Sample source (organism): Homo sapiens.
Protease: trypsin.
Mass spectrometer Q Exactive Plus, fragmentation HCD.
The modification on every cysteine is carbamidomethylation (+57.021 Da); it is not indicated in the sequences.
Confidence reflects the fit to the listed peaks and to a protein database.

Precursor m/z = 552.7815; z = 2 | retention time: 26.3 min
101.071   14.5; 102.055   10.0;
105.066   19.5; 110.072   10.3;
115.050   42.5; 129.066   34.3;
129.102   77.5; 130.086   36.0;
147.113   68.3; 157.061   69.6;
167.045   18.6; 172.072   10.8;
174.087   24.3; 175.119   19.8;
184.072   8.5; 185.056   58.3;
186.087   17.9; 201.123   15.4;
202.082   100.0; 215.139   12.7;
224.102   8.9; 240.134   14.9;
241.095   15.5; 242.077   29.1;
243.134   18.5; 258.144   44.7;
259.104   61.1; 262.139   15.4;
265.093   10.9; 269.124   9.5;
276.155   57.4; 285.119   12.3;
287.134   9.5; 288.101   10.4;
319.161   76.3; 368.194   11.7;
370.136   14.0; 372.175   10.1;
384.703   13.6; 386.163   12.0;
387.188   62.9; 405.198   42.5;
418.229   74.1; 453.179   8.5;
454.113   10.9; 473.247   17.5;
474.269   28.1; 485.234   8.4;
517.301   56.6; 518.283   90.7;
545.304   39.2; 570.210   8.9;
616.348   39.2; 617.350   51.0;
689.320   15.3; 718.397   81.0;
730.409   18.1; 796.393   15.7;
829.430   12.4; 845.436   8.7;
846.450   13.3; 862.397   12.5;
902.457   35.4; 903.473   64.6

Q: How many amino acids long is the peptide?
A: It contains 10 residues.

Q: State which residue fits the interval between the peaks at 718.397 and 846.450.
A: That is a gap of 128.053, so it matches glutamine (Q) (residue mass 128.059).

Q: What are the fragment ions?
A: 101.071 [immonium Q], 102.055 [immonium E], 129.102 [y1-H2O], 130.086 [y1-NH3], 147.113 [y1], 172.072 [int NG], 174.087 [a2], 184.072 [b2-H2O], 185.056 [b2-NH3], 186.087 [int GQ], 201.123 [int TV], 202.082 [b2], 215.139 [int IE-CO], 241.095 [b3-H2O], 242.077 [b3-NH3], 243.134 [int IE], 258.144 [y2-H2O], 259.104 [b3], 269.124 [int GQT-H2O], 276.155 [y2], 287.134 [int GQT], 370.136 [b4-NH3], 372.175 [int IEE], 387.188 [y3-H2O], 405.198 [y3], 518.283 [y4], 617.350 [y5], 718.397 [y6], 829.430 [y7-NH3], 846.450 [y7], 903.473 [y8]

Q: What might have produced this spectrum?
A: SNGQTVIEEK
Probability correct: 0.99

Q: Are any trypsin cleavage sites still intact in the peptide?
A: None were missed.

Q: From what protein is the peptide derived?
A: Isoform 1 of Rho guanine nucleotide exchange factor 7 (ARHGEF7, Q14155-1), residues 579 to 588; it is shared, with other genes numbering 1.

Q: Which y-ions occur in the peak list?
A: y1, y2, y3, y4, y5, y6, y7 and y8.

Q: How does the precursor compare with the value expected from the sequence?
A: Theoretical m/z 552.7802; mass error +2.3 ppm.